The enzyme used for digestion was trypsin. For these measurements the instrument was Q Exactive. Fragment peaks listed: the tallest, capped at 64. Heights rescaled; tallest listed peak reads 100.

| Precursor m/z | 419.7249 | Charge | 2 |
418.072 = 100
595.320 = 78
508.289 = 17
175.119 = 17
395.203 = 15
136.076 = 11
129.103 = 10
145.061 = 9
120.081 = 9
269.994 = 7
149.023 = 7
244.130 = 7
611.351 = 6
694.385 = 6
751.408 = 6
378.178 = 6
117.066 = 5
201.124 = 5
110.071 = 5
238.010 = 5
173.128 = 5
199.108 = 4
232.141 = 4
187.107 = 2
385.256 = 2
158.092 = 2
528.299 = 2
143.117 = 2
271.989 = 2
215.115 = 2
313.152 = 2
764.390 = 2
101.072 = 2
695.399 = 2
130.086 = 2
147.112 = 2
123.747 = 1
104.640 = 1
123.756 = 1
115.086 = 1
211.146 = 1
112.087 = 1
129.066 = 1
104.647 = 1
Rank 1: SGVSLYGR (0.99)
Mods: none
Monoisotopic mass: 837.4345 Da
Share of listed intensity explained: 53%
Cleavages seen: 7 of 7
Measured neutral mass: 837.435 Da
Order not shown by the fragments: none
Annotated peaks:
  112.087 immonium R-NH3
  117.066 a2+
  136.076 immonium Y
  145.061 b2+
  158.092 y1-NH3+
  173.128 internal SL-CO
  175.119 y1+
  187.107 internal VS
  201.124 internal SL
  215.115 y2-NH3+
  232.141 y2+
  244.130 b3+
  313.152 b4-H2O+
  378.178 y3-NH3+
  395.203 y3+
  508.289 y4+
  595.320 y5+
  694.385 y6+
  751.408 y7+